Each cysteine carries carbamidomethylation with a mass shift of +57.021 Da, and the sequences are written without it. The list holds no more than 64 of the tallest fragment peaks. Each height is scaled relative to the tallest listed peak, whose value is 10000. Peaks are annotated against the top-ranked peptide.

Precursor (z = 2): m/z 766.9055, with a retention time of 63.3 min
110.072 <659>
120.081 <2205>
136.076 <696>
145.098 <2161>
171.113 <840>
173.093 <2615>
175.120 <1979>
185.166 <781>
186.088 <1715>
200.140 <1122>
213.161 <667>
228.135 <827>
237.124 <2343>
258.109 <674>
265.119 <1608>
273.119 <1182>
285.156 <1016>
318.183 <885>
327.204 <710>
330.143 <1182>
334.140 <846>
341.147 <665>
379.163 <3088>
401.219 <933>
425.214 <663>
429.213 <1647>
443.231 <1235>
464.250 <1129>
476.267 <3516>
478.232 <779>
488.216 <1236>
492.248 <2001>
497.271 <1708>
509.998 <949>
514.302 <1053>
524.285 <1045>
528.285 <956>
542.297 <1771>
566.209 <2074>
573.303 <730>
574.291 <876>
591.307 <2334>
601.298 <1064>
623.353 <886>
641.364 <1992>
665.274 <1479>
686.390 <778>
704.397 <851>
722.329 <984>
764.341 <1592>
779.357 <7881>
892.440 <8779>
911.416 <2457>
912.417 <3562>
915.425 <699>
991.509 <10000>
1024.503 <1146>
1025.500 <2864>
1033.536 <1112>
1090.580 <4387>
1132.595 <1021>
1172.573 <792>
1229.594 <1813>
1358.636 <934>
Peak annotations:
991.509: y9
892.440: y8
779.357: y7
1090.580: y10
476.267: y4
641.364: b7
175.120: y1
542.297: b6
186.088: internal-GQ
443.231: b5
273.119: internal-SGQ
330.143: internal-GSGQ
200.140: internal-QV-CO
514.302: a6
524.285: b6-H2O
285.156: internal-GQV
722.329: y6
623.353: b7-H2O
171.113: b2
228.135: internal-QV
185.166: internal-VL-CO
327.204: internal-QVV
213.161: internal-VL
425.214: b5-H2O
Possible sequences:
1. LGSGQVVLGMDMGLR | 99%
Chemical formula: C64H113N19O20S2
Theoretical neutral mass: 1531.7851 Da
Precursor mass error: +7.4 ppm
Bonds covered: 8 of 14
Observed mass: 1531.796 Da
Stretches of unproven order: L1-G2, S3-Q5, M10-D11, M12-L14

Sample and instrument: This one is from Homo sapiens. Peptides were fragmented with HCD.